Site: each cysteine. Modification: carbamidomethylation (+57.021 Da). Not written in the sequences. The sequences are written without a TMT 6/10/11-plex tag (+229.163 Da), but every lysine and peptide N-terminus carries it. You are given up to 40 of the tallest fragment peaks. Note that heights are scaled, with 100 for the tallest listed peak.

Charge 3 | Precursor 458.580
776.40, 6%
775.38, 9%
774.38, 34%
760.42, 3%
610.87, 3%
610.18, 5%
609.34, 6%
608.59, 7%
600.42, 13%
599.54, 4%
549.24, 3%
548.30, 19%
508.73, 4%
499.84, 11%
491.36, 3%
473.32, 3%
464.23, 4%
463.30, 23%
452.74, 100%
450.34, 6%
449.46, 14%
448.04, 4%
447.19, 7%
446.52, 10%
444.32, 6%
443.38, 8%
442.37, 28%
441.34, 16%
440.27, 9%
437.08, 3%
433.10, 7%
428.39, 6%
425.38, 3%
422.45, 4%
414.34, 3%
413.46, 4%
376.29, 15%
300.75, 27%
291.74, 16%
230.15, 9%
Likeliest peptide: TCGPEHSK
Match probability: 0.98
Mods: only the fixed ones
Elemental formula: C52[13C]8H98N14[15N]2O18S
Calculated mass: 1372.7175 Da
Explained intensity: 62%
Bonds covered: 5 of 7
Taxon: Homo sapiens
Neutral mass: 1372.718 Da
Peak identities:
376.29 y1+
463.30 y2+
600.42 y3+
300.75 y3++
442.37 y6++
548.30 b3+
774.38 b5+
499.84 b7++
473.32 b2-H2O+
452.74 precursor-H2O+++
464.23 y2+ M+1
549.24 b3+ M+1
775.38 b5+ M+1

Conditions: The sample analysed here came from Homo sapiens. Proteolysis was carried out with trypsin. Instrument and fragmentation method: Orbitrap Fusion, CID. Fragment tolerance: 0.5 m/z.